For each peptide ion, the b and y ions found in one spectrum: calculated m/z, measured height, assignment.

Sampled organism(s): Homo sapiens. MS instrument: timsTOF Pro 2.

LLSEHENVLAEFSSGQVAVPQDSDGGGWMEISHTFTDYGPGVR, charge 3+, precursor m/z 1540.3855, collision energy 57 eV
<pre>
- (691.851,100%) b12(2+)
- (1112.537,89%) y10
- (709.352,85%) b6
- (1354.606,85%) y25(2+)
- (823.394,77%) b7
- (1439.659,76%) y27(2+)
- (1135.003,74%) y21(2+)
- (763.373,71%) y7
- (648.346,70%) y6
- (1305.620,68%) b25(2+)
- (1619.231,66%) y31(2+)
- (1692.765,66%) y32(2+)
- (1532.199,64%) y29(2+)
- (580.309,61%) b5
- (485.283,60%) y5
- (725.360,59%) y13(2+)
- (1390.125,57%) y26(2+)
- (1709.795,57%) y15
- (1249.596,55%) y11
- (668.818,53%) y12(2+)
- (920.957,53%) b17(2+)
- (1091.487,53%) y20(2+)
- (1305.072,53%) y24(2+)
- (789.881,51%) y14(2+)
- (1336.628,50%) y12
- (1613.781,50%) b15
- (1106.584,49%) b10
- (1840.908,47%) b17
- (1011.489,46%) y9
- (922.463,43%) b8
- (864.421,41%) y8
- (1382.695,40%) b12
- (1035.547,39%) b9
- (1895.875,35%) y16
- (428.262,32%) y4
- (1556.759,30%) b14
- (1792.805,26%) y34(2+)
- (1469.727,25%) b13
- (1911.945,25%) b18
- (1741.839,23%) b16
- (1235.627,22%) b11
- (1849.347,11%) y35(2+)
- (1578.755,10%) y14
- (1952.896,10%) y17
</pre>

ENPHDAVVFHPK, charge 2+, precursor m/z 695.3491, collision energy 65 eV
<pre>
- (1049.553,100%) y9
- (244.166,73%) y2
- (244.093,57%) b2
- (912.494,56%) y8
- (627.361,42%) y5
- (797.467,36%) y7
- (528.293,31%) y4
- (478.204,28%) b4
- (381.224,26%) y3
- (593.231,26%) b5
- (763.337,25%) b7
- (664.269,23%) b6
- (862.405,23%) b8
- (726.430,22%) y6
- (1146.605,22%) y10
- (1009.474,14%) b9
</pre>

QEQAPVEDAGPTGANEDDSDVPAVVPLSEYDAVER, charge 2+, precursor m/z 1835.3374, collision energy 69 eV
<pre>
- (653.325,100%) b6
- (1544.796,93%) y14
- (403.230,87%) y3
- (457.204,83%) b4
- (968.432,83%) y8
- (1447.743,82%) y13
- (1277.637,80%) y11
- (1178.569,79%) y10
- (589.294,73%) y5
- (881.400,62%) y7
- (386.167,61%) b3
- (474.267,57%) y4
- (1280.575,57%) b13
- (1122.506,56%) b11
- (1376.706,50%) y12
- (1845.923,41%) y17
- (1960.950,37%) y18
- (1081.516,30%) y9
- (1594.698,27%) b16
- (175.119,26%) y1
- (1643.864,26%) y15
- (782.368,22%) b7
- (1465.655,15%) b15
</pre>

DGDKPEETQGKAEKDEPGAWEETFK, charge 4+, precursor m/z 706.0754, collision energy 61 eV
<pre>
- (693.313,100%) b13(2+)
- (294.181,81%) y2
- (642.273,78%) b6
- (1256.575,72%) b12
- (386.161,71%) b7(2+)
- (416.178,58%) b4
- (653.314,55%) y5
- (771.316,55%) b7
- (513.230,54%) b5
- (839.393,47%) y6
- (524.271,45%) y4
- (910.430,42%) y7
- (597.277,38%) y10(2+)
- (911.436,38%) y16(2+)
- (1757.782,26%) b16
- (1057.443,25%) b10
- (1064.505,22%) y9
- (967.452,11%) y8
</pre>

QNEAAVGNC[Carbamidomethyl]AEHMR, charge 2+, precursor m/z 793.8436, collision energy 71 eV
<pre>
- (443.218,100%) y3
- (372.151,85%) b3
- (243.109,81%) b2
- (1073.462,81%) y9
- (1144.499,81%) y10
- (443.188,61%) b4
- (803.329,58%) y6
- (1215.536,55%) y11
- (306.159,53%) y2
- (974.393,53%) y8
- (1458.621,53%) y13
- (643.298,46%) y5
- (917.372,45%) y7
- (1144.469,45%) b11
- (514.226,30%) b5
- (572.261,10%) y4
- (1344.578,10%) y12
</pre>

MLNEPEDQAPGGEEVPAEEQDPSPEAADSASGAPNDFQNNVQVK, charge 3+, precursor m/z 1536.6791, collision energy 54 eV
<pre>
- (147.113,100%) y1
- (895.919,68%) y17(2+)
- (1790.830,66%) y17
- (687.344,57%) y12(2+)
- (931.437,52%) y18(2+)
- (651.826,50%) y11(2+)
- (1028.435,48%) b9
- (714.313,48%) b6
- (1675.803,46%) y16
- (1302.644,42%) y11
- (374.240,41%) y3
- (1517.734,39%) y14
- (1764.775,39%) b17
- (1080.004,38%) y21(2+)
- (359.175,37%) b3
- (1358.110,37%) y26(2+)
- (976.521,35%) y8
- (587.351,34%) y5
- (1172.046,32%) y23(2+)
- (966.956,31%) y19(2+)
- (1368.574,30%) b13
- (829.453,29%) y7
- (488.217,28%) b4
- (1596.685,28%) b15
- (1790.801,26%) y35(2+)
- (1506.676,24%) y29(2+)
- (1182.510,23%) b11
- (1373.681,23%) y12
- (1588.771,23%) y15
- (957.398,22%) b8
- (1742.275,22%) y34(2+)
- (473.308,22%) y4
- (1713.764,21%) y33(2+)
- (1125.488,21%) b10
- (1422.631,21%) y27(2+)
- (1205.591,20%) y10
- (1239.531,18%) b12
- (1497.616,17%) b14
- (829.340,15%) b7
- (701.394,13%) y6
- (1430.702,13%) y13
- (1861.868,11%) y18
- (1893.817,11%) b18
</pre>

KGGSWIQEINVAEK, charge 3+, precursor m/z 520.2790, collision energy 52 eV
<pre>
- (516.257,100%) b5
- (347.193,91%) y3
- (243.145,77%) b3
- (673.388,74%) y6
- (446.261,67%) y4
- (757.399,64%) b7
- (999.526,54%) b9
- (330.177,53%) b4
- (930.489,52%) y8
- (174.100,50%) y3(2+)
- (276.155,46%) y2
- (802.430,40%) y7
- (629.341,35%) b6
- (1043.573,32%) y9
- (560.304,29%) y5
</pre>

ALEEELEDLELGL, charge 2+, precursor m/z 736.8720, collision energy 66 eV
<pre>
- (572.256,100%) b5
- (685.340,57%) b6
- (314.171,48%) b3
- (185.128,45%) b2
- (929.410,31%) b8
- (443.214,25%) b4
- (1042.494,25%) b9
- (1171.536,22%) b10
- (431.250,20%) y4
- (814.383,19%) b7
- (302.207,18%) y3
- (189.123,17%) y2
- (1284.621,7%) b11
</pre>

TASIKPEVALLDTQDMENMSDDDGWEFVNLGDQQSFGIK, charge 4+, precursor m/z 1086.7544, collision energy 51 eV
<pre>
- (147.113,100%) y1
- (979.484,27%) y9
- (1123.672,25%) b11
- (173.092,24%) b2
- (464.287,24%) y4
- (807.436,24%) y7
- (670.377,23%) b13(2+)
- (727.398,23%) b7
- (505.798,22%) b10(2+)
- (260.124,21%) b3
- (413.737,20%) b8(2+)
- (1010.588,20%) b10
- (317.218,19%) y3
- (449.256,19%) b9(2+)
- (857.440,19%) b16(2+)
- (551.319,17%) y5
- (679.377,17%) y6
- (897.504,16%) b9
- (1206.611,16%) y11
- (1339.747,16%) b13
- (1305.680,14%) y12
- (598.356,14%) b6
- (922.463,13%) y8
- (1092.568,12%) y10
- (1452.748,12%) y13
- (826.467,11%) b8
- (791.399,11%) y14(2+)
- (1581.791,9%) y14
- (1238.699,8%) b12
- (970.463,8%) y17(2+)
- (260.197,7%) y2
- (373.208,6%) b4
- (501.303,3%) b5
- (1582.832,3%) b15
</pre>

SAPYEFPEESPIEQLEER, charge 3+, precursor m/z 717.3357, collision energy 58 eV
<pre>
- (803.389,100%) y6
- (304.162,51%) y2
- (674.347,42%) y5
- (507.267,42%) y8(2+)
- (1013.526,40%) y8
- (695.304,33%) b6
- (433.204,28%) y3
- (1604.712,25%) b14
- (801.886,23%) y13(2+)
- (916.473,22%) y7
- (546.288,21%) y4
- (175.119,20%) y1
- (1455.696,20%) y12
- (550.783,20%) y9(2+)
- (1100.558,19%) y9
- (728.352,18%) y12(2+)
- (256.129,17%) b3
- (1137.474,17%) b10
- (1229.601,17%) y10
- (548.235,16%) b5
- (792.356,14%) b7
- (1050.442,14%) b9
- (866.407,13%) y14(2+)
- (921.399,12%) b8
- (615.304,11%) y10(2+)
- (1358.643,11%) y11
</pre>